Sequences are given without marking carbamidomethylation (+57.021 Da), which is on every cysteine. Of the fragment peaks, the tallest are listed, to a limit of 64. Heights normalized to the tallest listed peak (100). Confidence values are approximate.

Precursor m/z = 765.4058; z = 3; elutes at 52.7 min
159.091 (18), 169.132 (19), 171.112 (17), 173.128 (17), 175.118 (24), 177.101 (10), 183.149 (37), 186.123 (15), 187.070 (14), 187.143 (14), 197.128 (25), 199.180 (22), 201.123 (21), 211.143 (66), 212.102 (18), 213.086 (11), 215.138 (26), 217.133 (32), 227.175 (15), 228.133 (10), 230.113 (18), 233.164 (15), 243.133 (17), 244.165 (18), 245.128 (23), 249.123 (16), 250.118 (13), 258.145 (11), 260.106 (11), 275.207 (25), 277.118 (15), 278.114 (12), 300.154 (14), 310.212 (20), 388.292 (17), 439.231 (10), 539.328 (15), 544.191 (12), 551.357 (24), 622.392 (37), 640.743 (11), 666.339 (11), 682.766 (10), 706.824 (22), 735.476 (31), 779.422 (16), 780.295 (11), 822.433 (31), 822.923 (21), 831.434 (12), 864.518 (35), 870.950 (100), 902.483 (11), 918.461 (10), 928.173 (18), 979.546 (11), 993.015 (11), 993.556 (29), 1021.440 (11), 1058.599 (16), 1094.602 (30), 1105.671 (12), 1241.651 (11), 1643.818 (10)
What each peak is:
666.339: y6
779.422: y7 +L
979.546: y9 +TV
1241.651: y11 +DF
1643.818: y15
822.433: y15^2
870.950: y16^2 +P
211.143: b2 +IP
310.212: b3 +V
993.015: b19^2
183.149: a2
439.231: internal-PFPP
Call: IPVPFPPPAHDFTVLAGDLYK - fairly confident
PTMs: none
Theoretical neutral mass: 2293.2147 Da
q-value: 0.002
Neutral mass: 2293.196 Da
Residues whose order the peaks leave open: I1-P2, P4-F5, P7-H10, D11-F12, T13-V14, A16-L19, Y20-K21
Another precursor seems to contribute: ADLEM[Oxidation]QIENLKEELAYLKK, 3+, precursor 765.40. Ions: b2 187.070, y2 275.207, b3 300.154, y3 388.292, y5 622.392, y6 735.476, y7 864.518, y8 993.556

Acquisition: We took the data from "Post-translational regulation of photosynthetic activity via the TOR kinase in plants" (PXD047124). The sample originates from Nicotiana benthamiana. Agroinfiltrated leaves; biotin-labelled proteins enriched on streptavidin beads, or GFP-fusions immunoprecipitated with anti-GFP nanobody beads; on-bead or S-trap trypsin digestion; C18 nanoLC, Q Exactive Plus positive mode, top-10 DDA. Proteins were digested with trypsin. The technique used to fragment the peptides was HCD.